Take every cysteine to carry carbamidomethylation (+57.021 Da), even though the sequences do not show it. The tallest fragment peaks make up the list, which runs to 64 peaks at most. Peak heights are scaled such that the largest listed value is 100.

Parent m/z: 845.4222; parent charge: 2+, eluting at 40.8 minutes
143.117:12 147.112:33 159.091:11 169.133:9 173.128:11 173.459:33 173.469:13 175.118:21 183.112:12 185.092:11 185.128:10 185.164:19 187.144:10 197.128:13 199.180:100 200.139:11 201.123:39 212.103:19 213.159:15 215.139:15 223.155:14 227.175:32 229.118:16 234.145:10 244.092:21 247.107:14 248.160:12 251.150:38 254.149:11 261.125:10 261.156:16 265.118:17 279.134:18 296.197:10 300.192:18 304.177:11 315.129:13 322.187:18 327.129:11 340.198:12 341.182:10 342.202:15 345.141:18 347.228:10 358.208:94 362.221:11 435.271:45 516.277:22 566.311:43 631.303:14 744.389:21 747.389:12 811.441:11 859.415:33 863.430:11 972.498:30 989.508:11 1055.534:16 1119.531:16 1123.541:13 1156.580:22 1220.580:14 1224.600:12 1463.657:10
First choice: LIDQTM(ox)IDLDGTPNK
Est. probability: 99%
Also possible: none
Modifications: oxidation on M6; Calculated mass: 1688.8291 Da; Error: +0.4 ppm; Explained intensity: 43%; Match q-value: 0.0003; Precursor neutral mass: 1688.830 Da
Fragment matches: 147.112 is y(1), 199.180 is a(2), 227.175 is b(2), 261.156 is y(2), 327.129 is DQT-H2O internal, 340.198 is y(3)-H2O, 341.182 is y(3)-NH3, 342.202 is b(3), 345.141 is DQT internal, 358.208 is y(3), 516.277 is y(5), 631.303 is y(6), 744.389 is y(7), 859.415 is y(8), 972.498 is y(9), 1055.534 is y(10)-CH4SO, 1119.531 is y(10), 1156.580 is y(11)-CH4SO, 1220.580 is y(11), 1463.657 is y(13)

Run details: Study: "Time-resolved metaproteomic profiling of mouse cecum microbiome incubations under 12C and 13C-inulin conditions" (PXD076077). Enzyme used for proteolysis: trypsin. Precursors were fragmented using HCD; instrument: Orbitrap Fusion.